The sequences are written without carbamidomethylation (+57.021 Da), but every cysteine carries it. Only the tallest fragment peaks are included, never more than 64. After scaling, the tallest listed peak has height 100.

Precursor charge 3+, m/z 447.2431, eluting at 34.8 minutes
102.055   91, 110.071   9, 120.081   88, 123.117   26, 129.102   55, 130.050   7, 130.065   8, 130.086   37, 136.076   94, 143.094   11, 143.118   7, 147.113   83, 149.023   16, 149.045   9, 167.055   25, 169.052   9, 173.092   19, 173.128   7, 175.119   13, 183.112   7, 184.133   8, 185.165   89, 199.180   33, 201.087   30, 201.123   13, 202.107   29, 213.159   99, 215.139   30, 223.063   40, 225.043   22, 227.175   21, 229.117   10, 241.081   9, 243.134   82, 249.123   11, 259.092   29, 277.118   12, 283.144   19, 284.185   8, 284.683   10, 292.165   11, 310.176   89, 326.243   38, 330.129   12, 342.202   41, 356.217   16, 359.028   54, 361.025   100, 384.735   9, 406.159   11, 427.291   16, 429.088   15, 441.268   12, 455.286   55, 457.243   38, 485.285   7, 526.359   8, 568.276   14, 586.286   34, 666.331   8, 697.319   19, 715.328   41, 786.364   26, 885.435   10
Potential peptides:
- VILEVAEEFYK (0.99)
Theoretical neutral mass: 1338.7071 Da
Error: +0.3 ppm
Explained intensity: 74%
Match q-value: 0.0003
Protein's organism: Acetivibrio thermocellus
Peak assignments: 102.055: imm(E), 120.081: imm(F), 129.102: y1-H2O, 130.086: y1-NH3, 136.076: imm(Y), 147.113: y1, 173.092: internal AE-CO, 185.165: a2, 199.180: internal IL-CO, 201.087: internal AE, 201.123: internal EV-CO, 213.159: b2, 215.139: internal LE-CO, 227.175: internal IL, 229.117: internal EV, 241.081: internal EE-H2O, 243.134: internal LE, 249.123: internal EF-CO, 259.092: internal EE, 277.118: internal EF, 292.165: y2-H2O, 310.176: y2, 326.243: b3, 330.129: internal AEE, 342.202: internal LEV, 356.217: internal ILE, 406.159: internal EEF, 427.291: a4, 455.286: b4, 457.243: y3, 568.276: y4-H2O, 586.286: y4, 697.319: y5-H2O, 715.328: y5, 786.364: y6, 885.435: y7

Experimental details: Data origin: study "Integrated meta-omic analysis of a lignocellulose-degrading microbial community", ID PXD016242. Digestion enzyme: trypsin. Acquired on Q Exactive with HCD.